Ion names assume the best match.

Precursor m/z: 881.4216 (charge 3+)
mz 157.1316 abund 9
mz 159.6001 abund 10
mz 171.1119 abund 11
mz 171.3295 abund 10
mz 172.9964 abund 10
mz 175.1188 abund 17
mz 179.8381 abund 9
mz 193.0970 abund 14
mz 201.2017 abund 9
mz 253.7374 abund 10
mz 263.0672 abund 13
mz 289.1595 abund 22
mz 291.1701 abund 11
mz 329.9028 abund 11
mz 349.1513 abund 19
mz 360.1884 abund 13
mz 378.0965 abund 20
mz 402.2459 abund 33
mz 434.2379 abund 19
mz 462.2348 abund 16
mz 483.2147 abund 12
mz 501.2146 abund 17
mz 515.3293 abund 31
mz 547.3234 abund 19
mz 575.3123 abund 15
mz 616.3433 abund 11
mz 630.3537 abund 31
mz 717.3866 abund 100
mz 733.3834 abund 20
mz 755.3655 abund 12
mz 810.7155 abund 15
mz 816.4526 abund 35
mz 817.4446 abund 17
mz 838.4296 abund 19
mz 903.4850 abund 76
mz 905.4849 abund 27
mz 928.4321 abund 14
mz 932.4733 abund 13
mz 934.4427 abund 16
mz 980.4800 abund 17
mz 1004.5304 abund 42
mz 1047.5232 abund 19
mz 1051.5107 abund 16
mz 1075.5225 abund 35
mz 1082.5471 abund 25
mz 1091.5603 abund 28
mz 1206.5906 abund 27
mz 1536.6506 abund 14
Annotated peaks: 175.1188 (y1 +R) | 289.1595 (y2 +N) | 402.2459 (y3 +I) | 515.3293 (y4 +I) | 630.3537 (y5 +D) | 717.3866 (y6 +S) | 816.4526 (y7 +V) | 903.4850 (y8 +S) | 1004.5304 (y9 +T) | 1091.5603 (y10 +S) | 1206.5906 (y11 +D) | 349.1513 (b4) | 462.2348 (b5 +L) | 575.3123 (b6 +L) | 1075.5225 (b10) | 193.0970 (a2) | 434.2379 (a5) | 547.3234 (a6) | 171.1119 (int. GL) | 263.0672 (int. DM[Oxidation]) | 378.0965 (int. DM[Oxidation]D) | 501.2146 (int. LEEE)
First choice: GYAGLLEEEIVDM[Oxidation]DSTSVSDIINR (confidence 99%)
Formula: C111H180N28O44S | Theoretical neutral mass: 2641.2429 Da | Bonds covered: 15 of 23 | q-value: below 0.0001 | Source protein: ATP-dependent 6-phosphofructokinase (pfkA, C0D2T2) | Location: 44-67 | Organism: [Clostridium] asparagiforme | Observed mass: 2641.243 Da

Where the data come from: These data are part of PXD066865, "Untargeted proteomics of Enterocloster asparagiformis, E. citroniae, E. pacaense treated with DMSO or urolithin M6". The sample: material: cell lysate; treatment: vehicle (DMSO); time: 4 h. Digestion: trypsin. Spectrometer: Orbitrap Fusion.